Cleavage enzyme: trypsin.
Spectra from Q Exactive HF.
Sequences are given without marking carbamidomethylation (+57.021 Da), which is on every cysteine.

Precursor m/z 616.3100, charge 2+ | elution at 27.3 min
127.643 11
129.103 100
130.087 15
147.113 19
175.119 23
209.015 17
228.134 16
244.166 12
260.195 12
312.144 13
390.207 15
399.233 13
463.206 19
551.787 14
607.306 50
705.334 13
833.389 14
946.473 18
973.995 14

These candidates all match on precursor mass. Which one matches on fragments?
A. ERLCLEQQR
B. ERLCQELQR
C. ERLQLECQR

Answer: C
Matching b and y ions: 5 for A, 5 for B and 7 for C.

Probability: 90%
Marked peaks: 175.119 y1; 463.206 y3; 705.334 y5; 833.389 y6; 946.473 y7; 551.787 y8++; 399.233 b3; 607.306 parent-H2O++